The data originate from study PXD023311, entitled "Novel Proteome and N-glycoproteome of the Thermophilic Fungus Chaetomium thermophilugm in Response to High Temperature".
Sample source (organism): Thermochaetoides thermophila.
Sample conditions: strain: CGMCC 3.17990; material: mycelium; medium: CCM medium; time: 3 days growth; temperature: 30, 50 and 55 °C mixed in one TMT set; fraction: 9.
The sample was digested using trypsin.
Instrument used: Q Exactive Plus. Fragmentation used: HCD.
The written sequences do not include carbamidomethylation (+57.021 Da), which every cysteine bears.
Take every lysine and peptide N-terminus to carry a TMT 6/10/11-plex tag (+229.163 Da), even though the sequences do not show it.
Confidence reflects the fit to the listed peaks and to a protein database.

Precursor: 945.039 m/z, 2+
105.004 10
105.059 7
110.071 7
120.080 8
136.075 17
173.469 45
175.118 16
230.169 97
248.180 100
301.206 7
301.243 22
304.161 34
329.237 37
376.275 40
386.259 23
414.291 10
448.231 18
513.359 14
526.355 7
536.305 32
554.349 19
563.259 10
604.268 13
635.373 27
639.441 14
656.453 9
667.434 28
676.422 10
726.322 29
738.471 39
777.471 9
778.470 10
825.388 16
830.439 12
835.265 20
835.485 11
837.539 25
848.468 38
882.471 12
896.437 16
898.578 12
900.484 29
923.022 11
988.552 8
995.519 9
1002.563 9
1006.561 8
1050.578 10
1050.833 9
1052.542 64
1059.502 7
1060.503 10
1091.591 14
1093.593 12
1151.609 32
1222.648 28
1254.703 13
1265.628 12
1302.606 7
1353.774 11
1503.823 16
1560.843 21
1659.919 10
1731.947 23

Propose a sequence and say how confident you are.
VGPALAVGCTVVCK [very strong]

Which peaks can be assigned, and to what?
y1 (376.28), y2 (536.31), y3 (635.37), y5 (835.49), y6 (995.52), y7 (1052.54), y8 (1151.61), y9 (1222.65), y12 (1503.82), y13 (1560.84), b1 (329.24), b2 (386.26), b4 (554.35), b5 (667.43), b6 (738.47), b7 (837.54), b11 (1254.70), b12 (1353.77), a1 (301.24), a4 (526.36), a5 (639.44), cleaved tag (230.17)

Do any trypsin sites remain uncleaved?
The peptide contains none.

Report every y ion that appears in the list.
y1, y2, y3, y5, y6, y7, y8, y9, y12 and y13.

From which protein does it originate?
Succinate-semialdehyde dehydrogenase (CTHT_0073510, G0SHV5, Chaetomium thermophilum), residues 171 to 184.